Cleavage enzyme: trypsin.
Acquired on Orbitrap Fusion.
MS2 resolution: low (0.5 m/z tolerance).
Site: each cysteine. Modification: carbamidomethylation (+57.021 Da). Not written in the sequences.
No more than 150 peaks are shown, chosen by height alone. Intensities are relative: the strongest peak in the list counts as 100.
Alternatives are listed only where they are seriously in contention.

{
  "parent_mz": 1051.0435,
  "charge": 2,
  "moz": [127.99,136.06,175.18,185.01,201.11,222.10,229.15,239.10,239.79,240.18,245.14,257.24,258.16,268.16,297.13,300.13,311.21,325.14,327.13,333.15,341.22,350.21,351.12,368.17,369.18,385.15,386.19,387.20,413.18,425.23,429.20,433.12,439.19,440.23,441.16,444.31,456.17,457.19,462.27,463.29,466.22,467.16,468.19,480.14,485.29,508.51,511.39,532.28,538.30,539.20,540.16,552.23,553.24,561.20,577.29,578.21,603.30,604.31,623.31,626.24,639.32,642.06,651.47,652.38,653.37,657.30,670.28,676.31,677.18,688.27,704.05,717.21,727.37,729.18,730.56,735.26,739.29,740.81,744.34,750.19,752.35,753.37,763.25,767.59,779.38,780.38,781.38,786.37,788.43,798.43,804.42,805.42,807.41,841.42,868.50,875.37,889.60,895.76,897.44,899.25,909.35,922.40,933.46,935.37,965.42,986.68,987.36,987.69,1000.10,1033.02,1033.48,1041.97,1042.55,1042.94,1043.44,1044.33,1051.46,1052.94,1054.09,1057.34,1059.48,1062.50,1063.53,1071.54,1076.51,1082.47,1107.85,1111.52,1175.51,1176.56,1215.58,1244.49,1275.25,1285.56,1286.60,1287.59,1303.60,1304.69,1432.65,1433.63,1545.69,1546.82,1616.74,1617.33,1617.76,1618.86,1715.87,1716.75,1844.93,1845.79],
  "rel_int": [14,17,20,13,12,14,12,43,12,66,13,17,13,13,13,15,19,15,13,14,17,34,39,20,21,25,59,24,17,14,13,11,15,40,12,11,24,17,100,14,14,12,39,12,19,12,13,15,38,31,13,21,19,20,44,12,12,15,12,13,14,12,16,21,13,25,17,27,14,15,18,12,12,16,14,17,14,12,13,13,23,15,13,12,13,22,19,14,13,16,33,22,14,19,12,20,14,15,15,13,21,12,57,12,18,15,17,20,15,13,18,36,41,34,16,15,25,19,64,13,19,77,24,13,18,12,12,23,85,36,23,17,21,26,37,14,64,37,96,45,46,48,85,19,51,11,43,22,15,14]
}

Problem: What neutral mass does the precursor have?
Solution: 2100.072 Da, obtained as 2 × (m/z − 1.00728).

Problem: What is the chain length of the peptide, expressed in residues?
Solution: A total of 18 residues.

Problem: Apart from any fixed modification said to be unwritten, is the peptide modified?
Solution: The answer is no.

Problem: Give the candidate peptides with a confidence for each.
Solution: QKEVALEQLEEQVDSLSR 99%

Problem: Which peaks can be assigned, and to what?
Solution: y1 at 175.18; y4 at 462.27; y5 at 577.29; y6 at 676.31; y7 at 804.42; y8 at 933.46; y9 at 1062.50; y10 at 1175.51; y11 at 1303.60; y12 at 1432.65; y13 at 1545.69; y14 at 1616.74; y15 at 1715.87; y16 at 1844.93; b2 at 257.24; b3 at 386.19; b4 at 485.29; b7 at 798.43; y2-17 at 245.14; y7-18 at 786.37; b2-18 at 239.10; b2-17 at 240.18; b3-18 at 368.17; b3-17 at 369.18; b4-17 at 468.19; b5-18 at 538.30; b6-17 at 652.38; b7-18 at 780.38; a2 at 229.15; precursor-18^2 at 1041.97; y4 isotope at 463.29; y5 isotope at 578.21; y6 isotope at 677.18; y7 isotope at 805.42; y9 isotope at 1063.53; y10 isotope at 1176.56; y11 isotope at 1304.69; y12 isotope at 1433.63; y13 isotope at 1546.82; y15 isotope at 1716.75; y16 isotope at 1845.79